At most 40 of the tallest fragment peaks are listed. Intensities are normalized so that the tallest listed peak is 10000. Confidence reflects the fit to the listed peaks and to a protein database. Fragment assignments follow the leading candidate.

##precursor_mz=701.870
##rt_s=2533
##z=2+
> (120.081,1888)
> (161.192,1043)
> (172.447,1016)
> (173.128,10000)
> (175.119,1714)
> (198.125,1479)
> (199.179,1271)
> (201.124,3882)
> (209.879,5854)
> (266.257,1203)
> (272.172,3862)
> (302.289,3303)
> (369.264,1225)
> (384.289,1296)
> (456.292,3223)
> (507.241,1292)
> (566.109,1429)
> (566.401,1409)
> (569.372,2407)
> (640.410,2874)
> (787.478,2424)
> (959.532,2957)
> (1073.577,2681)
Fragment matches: 175.119 is y1; 272.172 is y2; 456.292 is y4; 569.372 is y5; 640.410 is y6; 787.478 is y7; 959.532 is y9; 1073.577 is y10; 201.124 is b2; 173.128 is a2; 120.081 is immonium F
Ranked matches:
- SLENGDFAIALPR (firm)
Elemental formula: C62H99N17O20
Calculated mass: 1401.7252 Da
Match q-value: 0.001

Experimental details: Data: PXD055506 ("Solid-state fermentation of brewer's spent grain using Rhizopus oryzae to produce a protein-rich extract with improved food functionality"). The study covers Hordeum vulgare and Rhizopus arrhizus. The sample: treatment: solid-state fermentation with Rhizopus oryzae; material: brewer's spent grain. Proteins were cut into peptides with trypsin. Spectra were recorded on Q Exactive HF using HCD fragmentation.